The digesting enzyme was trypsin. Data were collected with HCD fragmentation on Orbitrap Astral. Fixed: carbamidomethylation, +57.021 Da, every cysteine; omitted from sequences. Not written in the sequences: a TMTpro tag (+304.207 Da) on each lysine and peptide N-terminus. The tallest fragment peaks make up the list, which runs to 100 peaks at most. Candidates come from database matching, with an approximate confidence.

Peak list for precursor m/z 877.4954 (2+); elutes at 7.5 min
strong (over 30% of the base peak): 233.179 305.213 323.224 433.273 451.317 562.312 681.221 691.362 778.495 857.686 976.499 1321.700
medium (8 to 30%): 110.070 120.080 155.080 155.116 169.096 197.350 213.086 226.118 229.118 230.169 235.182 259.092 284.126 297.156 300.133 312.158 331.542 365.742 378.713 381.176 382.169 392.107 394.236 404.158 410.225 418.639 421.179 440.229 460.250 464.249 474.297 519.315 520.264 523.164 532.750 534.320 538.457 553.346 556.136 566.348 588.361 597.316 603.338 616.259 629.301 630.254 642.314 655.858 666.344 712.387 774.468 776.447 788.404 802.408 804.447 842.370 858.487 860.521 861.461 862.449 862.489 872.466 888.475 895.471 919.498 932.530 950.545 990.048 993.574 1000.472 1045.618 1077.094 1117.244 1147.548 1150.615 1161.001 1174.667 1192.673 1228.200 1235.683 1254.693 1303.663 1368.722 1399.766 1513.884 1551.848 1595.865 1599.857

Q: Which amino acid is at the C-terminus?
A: Lysine, written K.

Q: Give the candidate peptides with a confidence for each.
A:
* QEELGDLVDK [near certain]

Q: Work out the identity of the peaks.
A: whole tag = 305.21; b(1) = 433.27; y(1) = 451.32; a(2) = 534.32; b(2) = 562.31; y(2) = 566.35; b(3) = 691.36; a(4) = 776.45; y(4) = 778.50; b(4) = 804.45; b(5) = 861.46; y(6)-H2O = 932.53; y(6) = 950.55; b(6) = 976.50; y(7)-H2O = 1045.62; y(8)-H2O = 1174.67; y(8) = 1192.67; b(9) = 1303.66; y(9) = 1321.70

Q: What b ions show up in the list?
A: b1, b2, b3, b4, b5, b6 and b9.

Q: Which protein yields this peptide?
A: Huntingtin-interacting protein 1 (HIP1, O00291), residues 776 to 785.

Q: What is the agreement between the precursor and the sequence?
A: The theoretical value, m/z 877.4950, yields a relative error of +0.4 ppm.